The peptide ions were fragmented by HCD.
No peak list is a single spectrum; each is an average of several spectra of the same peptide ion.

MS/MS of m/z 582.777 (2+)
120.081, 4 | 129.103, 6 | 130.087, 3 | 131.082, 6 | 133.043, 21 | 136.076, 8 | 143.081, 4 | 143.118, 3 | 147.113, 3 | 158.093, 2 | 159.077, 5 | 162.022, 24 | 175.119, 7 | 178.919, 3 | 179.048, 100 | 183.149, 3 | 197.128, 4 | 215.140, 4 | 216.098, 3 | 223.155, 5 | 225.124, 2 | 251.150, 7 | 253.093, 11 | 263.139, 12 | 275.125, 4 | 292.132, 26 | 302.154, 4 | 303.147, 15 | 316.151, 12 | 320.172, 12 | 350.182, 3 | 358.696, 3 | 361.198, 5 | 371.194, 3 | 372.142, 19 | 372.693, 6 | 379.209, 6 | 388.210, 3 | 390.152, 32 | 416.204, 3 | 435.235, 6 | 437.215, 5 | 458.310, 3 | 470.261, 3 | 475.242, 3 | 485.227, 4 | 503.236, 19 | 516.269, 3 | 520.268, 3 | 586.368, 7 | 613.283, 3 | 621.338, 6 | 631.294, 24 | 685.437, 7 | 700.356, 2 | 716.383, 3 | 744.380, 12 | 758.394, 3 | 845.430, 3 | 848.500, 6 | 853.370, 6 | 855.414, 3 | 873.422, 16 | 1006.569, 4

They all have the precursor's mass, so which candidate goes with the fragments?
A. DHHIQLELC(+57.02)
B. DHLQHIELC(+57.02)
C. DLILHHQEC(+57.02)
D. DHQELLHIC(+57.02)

DHHIQLELC(+57.02), option A. b and y ions matched to peaks: 11 for A, 9 for B, 1 for C and 5 for D.

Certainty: 0.99
Marked peaks:
ion	m/z
C(cam) immonium	133.043
y(1)	179.048
int(HI-CO)	223.155
int(HI)	251.150
b(2)	253.093
int(HH)	275.125
y(2)	292.132
b(5)^2	316.151
int(QLE)	371.194
b(3)-H2O	372.142
b(6)^2	372.693
int(HIQ)	379.209
int(HHI)	388.210
b(3)	390.152
b(7)^2	437.215
a(4)	475.242
b(4)-H2O	485.227
b(4)	503.236
int(HHIQ)	516.269
b(5)-H2O	613.283
b(5)	631.294
a(6)	716.383
b(6)	744.380
a(7)	845.430
b(7)-H2O	855.414
b(7)	873.422